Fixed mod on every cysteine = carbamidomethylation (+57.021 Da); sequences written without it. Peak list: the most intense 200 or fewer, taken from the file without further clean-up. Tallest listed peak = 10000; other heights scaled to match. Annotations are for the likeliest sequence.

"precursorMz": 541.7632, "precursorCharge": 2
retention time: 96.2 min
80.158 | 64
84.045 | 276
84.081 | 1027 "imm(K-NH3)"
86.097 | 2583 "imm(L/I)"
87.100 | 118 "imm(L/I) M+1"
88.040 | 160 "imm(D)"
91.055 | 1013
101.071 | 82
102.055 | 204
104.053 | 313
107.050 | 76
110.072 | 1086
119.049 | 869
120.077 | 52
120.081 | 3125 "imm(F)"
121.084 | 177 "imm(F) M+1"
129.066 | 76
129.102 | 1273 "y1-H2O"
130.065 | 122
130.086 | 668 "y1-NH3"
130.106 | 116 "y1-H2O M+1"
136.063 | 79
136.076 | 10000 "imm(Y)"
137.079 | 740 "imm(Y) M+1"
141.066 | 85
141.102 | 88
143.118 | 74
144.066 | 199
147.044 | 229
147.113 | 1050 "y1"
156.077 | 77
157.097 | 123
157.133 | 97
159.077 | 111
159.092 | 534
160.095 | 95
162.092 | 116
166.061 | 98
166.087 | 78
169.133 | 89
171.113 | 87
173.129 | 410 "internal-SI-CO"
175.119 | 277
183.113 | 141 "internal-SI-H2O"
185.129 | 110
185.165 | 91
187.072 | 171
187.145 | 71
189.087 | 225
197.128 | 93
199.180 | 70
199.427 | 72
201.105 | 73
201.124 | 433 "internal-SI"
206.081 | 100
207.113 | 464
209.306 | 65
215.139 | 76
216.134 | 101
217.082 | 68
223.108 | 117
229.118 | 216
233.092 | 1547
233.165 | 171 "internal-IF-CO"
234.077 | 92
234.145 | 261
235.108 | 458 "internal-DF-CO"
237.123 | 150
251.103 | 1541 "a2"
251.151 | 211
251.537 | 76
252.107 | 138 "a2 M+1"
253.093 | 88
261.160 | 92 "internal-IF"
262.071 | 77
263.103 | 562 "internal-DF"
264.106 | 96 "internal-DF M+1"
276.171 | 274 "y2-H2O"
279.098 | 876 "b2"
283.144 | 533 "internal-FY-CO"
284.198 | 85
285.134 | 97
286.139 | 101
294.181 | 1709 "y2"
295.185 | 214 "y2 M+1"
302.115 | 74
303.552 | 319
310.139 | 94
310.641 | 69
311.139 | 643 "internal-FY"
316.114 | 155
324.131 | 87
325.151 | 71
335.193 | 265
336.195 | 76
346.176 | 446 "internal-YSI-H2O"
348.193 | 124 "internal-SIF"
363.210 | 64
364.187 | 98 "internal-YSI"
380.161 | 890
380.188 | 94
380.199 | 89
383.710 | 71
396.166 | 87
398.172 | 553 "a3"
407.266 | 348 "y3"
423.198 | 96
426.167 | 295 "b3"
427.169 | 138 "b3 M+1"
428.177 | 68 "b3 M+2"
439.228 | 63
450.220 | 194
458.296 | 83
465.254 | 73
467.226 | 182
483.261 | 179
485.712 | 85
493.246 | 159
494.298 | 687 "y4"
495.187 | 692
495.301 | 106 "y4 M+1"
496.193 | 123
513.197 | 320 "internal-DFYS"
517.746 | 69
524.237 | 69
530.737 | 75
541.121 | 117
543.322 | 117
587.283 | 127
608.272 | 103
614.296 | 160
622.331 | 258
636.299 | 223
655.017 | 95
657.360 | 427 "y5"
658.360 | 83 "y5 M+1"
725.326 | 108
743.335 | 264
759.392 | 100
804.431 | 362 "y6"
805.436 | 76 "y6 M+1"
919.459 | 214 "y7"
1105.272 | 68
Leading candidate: YDFYSIFK (prob. 0.99)
PTMs: none
Monoisotopic mass: 1081.5120 Da
Explained intensity: 65%
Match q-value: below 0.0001
Measured neutral mass: 1081.512 Da
Order not shown by the fragments: none
Looks chimeric with: DTLHFEMLWDTSK, charge 3, m/z 541.59; its peaks: 217.082 -> b2 | 234.145 -> y2 | 335.193 -> y3 | 450.220 -> y4 | 467.226 -> b4 | 614.296 -> b5 | 636.299 -> y5 | 743.335 -> b6

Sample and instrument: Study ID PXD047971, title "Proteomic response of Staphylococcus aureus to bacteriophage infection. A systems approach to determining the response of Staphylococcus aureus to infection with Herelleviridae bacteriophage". The sample material stems from Staphylococcus aureus. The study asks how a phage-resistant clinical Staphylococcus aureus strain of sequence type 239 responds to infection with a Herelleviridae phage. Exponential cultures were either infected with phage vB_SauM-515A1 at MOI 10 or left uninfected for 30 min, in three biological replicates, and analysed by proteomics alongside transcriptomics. Sample details: strain: SA191REV (sequence type 239); material: cells; medium: LB. Enzyme: trypsin. Acquisition instrument: Q Exactive HF.